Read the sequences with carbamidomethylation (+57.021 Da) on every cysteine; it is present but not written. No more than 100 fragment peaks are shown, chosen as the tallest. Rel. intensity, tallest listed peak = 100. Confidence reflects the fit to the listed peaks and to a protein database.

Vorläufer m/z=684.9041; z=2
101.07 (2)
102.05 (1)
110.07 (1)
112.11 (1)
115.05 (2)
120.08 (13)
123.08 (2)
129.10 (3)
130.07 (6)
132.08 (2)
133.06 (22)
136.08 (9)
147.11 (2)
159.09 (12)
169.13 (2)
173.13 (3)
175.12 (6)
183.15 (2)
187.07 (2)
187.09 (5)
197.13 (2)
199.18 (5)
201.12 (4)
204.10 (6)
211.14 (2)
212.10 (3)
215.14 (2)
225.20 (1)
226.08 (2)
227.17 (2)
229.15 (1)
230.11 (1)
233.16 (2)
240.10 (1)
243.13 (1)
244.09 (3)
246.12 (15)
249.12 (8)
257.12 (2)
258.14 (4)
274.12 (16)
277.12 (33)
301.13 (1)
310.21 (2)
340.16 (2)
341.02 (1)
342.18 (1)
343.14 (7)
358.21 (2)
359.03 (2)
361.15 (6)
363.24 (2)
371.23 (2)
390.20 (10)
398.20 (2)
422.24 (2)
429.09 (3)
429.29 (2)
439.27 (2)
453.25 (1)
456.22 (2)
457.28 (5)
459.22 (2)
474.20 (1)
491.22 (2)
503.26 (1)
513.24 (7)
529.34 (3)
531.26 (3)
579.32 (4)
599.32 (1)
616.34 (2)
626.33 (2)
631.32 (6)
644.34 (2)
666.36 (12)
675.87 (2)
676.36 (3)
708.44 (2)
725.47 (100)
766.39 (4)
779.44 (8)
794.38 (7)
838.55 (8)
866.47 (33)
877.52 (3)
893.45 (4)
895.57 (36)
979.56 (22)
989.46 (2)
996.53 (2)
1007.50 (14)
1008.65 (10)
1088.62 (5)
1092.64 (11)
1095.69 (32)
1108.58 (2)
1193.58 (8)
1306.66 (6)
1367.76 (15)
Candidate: SWSLGIPVGLAIR
Conf.: near certain, 99%
Modifications: none; Share of listed intensity explained: 45%; Backbone bonds with an ion: 7 of 12; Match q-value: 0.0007; Neutral mass: 1367.794 Da
Interpreted peaks:
175.12 → y1
529.34 → y5
725.47 → y7
363.24 → y7++
838.55 → y8
895.57 → y9
1008.65 → y10
1095.69 → y11
274.12 → b2
361.15 → b3
531.26 → b5
644.34 → b6
708.44 → y7-NH3
343.14 → b3-H2O
456.22 → b4-H2O
513.24 → b5-H2O
626.33 → b6-H2O
246.12 → a2
503.26 → a5
616.34 → a6
169.13 → PV-CO internal
173.13 → SL-CO internal
183.15 → IP-CO internal
197.13 → PV internal
201.12 → SL internal
211.14 → IP internal
258.14 → SLG internal
310.21 → IPV internal
371.23 → SLGI internal
159.09 → Imm-W

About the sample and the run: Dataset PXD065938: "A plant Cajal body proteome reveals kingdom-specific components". The biological source of the sample is Nicotiana benthamiana. The sample: material: leaf nuclear fractions and isolated Cajal bodies; extract: fluorescence-activated sorted nuclei and particles, crosslink reversed; method: label-free, Orbitrap Exploris 480, top20 HCD; pooled peak list. Peptides were generated by digestion with trypsin. Processing: isotope clusters collapsed and converted to charge 1; other peaks left as measured.